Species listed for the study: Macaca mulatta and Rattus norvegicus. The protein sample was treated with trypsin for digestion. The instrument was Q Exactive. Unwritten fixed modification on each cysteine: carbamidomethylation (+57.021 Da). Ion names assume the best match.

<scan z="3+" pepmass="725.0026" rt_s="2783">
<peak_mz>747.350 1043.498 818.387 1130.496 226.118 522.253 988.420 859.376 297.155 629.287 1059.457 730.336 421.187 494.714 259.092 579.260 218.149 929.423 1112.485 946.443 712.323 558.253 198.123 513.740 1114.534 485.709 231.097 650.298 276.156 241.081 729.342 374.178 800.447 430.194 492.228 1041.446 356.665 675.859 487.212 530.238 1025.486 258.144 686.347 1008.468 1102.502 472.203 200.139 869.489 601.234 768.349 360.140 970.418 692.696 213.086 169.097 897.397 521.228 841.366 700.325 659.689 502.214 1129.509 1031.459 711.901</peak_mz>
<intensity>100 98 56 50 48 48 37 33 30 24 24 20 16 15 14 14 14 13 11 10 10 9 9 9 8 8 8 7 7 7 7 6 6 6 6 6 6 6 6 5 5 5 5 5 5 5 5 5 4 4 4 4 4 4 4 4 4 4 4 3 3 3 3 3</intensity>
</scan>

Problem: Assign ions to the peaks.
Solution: 276.156: y2, 492.228: y4, 579.260: y5, 650.298: y6, 747.350: y7, 374.178: y7 2+, 818.387: y8, 946.443: y9, 1043.498: y10, 522.253: y10 2+, 1114.534: y11, 487.212: b5, 558.253: b6, 629.287: b7, 730.336: b8, 859.376: b9, 430.194: b9 2+, 988.420: b10, 494.714: b10 2+, 1059.457: b11, 530.238: b11 2+, 1130.496: b12, 258.144: y2-H2O, 729.342: y7-H2O, 929.423: y9-NH3, 1025.486: y10-H2O, 513.740: y10-NH3 2+, 169.097: b2-NH3, 297.155: b3-H2O, 712.323: b8-H2O, 356.665: b8-H2O 2+, 841.366: b9-H2O, 421.187: b9-H2O 2+, 970.418: b10-H2O, 485.709: b10-H2O 2+, 1041.446: b11-H2O, 521.228: b11-H2O 2+, 1112.485: b12-H2O, 1031.459: a11, 1102.502: a12, 198.123: internal PQ-CO, 213.086: internal TE-H2O, 226.118: internal PQ, 231.097: internal TE, 241.081: internal EQ[Deamidated]-H2O, 259.092: internal EQ[Deamidated], 360.140: internal TEQ[Deamidated], 472.203: internal PASSE

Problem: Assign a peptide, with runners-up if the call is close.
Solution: KGEGDAATEQ[Deamidated]AAPQAPASSEEK - 0.99

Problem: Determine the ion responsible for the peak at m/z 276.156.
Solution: m/z 276.156: y2, the last 2 residues (EK), charge 1+.